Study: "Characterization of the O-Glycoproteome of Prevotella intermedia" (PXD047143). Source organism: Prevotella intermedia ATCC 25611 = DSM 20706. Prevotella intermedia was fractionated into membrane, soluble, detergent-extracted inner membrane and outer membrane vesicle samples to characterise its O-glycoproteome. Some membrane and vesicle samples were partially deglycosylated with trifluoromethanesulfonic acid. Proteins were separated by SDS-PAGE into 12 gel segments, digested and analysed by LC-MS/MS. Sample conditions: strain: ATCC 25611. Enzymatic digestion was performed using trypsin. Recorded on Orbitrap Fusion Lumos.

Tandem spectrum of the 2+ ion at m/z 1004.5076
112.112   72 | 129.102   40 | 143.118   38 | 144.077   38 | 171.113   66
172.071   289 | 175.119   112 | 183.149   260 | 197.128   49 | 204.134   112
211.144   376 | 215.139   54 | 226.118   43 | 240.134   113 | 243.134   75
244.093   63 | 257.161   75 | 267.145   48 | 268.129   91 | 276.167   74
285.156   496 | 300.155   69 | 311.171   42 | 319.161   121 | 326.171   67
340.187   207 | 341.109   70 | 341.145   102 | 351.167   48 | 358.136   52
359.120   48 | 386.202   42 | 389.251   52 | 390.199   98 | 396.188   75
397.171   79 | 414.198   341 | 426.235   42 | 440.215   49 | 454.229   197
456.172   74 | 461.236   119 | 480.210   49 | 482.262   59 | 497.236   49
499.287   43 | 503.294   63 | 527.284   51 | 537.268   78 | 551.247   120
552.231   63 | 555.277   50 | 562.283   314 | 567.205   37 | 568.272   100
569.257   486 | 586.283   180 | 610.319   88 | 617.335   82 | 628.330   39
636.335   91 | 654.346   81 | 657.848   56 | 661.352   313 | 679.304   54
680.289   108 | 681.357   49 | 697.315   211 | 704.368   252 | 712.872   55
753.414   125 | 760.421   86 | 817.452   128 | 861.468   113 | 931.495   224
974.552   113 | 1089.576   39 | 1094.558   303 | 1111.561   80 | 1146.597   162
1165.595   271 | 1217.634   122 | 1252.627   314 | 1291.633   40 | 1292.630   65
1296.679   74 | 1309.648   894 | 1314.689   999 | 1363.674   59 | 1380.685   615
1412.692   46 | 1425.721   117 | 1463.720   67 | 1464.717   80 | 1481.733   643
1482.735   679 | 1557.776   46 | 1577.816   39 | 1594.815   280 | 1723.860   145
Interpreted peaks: 143.12 int GL-CO | 144.08 a2 | 171.11 int GL | 172.07 b2 | 175.12 y1 | 197.13 int LT-H2O | 215.14 int LT | 243.13 int LE | 257.16 a3 | 267.15 b3-H2O | 268.13 b3-NH3 | 276.17 y2 | 285.16 b3 | 300.16 int GLE | 386.20 a4 | 389.25 y3 | 396.19 b4-H2O | 397.17 b4-NH3 | 414.20 b4 | 499.29 a5 | 503.29 y4 | 527.28 b5 | 610.32 b6-H2O | 617.34 y5 | 628.33 b6 | 681.36 b7-H2O | 704.37 y6 | 817.45 y7 | 931.50 y8 | 1094.56 y9 | 1165.60 y10 | 1252.63 y11 | 1291.63 y12-H2O | 1292.63 y12-NH3 | 1309.65 y12 | 1380.69 y13 | 1463.72 y14-H2O | 1464.72 y14-NH3 | 1481.73 y14 | 1482.74 y14 13C | 1594.82 y15 | 1723.86 y16
Shortlist:
  NGLELTAGSAYNLSNNLTR: near certain, 99%
Formula: C84H138N26O31
Cleavages seen: 17 of 18
Order taken from the database: N1-G2